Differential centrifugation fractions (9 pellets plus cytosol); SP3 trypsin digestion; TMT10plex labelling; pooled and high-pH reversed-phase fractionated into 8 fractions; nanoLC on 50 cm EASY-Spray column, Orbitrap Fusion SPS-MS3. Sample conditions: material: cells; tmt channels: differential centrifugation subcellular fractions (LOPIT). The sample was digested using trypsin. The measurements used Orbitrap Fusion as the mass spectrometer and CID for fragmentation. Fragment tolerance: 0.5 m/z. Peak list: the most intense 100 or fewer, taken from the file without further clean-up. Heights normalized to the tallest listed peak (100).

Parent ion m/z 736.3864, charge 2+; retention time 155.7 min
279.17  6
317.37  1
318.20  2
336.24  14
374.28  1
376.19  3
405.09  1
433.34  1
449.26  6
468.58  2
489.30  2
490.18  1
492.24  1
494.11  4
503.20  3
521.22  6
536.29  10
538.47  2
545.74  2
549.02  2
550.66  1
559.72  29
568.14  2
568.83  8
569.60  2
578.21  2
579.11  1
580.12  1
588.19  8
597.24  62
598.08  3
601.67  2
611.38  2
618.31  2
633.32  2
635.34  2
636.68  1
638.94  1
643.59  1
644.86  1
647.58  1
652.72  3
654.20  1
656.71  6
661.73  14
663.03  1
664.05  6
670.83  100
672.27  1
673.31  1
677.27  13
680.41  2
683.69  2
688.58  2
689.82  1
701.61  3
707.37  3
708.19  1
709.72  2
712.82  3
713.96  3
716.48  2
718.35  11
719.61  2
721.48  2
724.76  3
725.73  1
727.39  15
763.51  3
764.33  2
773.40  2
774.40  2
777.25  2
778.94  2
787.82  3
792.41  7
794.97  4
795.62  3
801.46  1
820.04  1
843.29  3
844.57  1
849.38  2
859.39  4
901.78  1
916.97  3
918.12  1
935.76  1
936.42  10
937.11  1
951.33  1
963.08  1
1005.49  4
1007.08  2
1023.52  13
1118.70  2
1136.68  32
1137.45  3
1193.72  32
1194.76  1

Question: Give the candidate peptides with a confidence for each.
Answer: {"(+229.16)-SGFGVDGSSIGFL": "confident"}

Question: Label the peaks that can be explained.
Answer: 279.17 y2, 336.24 y3, 449.26 y4, 536.29 y5, 521.22 b3, 578.21 b4, 677.27 b5, 792.41 b6, 849.38 b7, 936.42 b8, 1023.52 b9, 1136.68 b10, 1193.72 b11, 503.20 b3-H2O, 1005.49 b9-H2O, 727.39 p-H2O 2+, 1194.76 b11 iso1

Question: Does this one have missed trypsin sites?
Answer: No, none.

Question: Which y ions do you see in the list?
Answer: y2, y3, y4 and y5.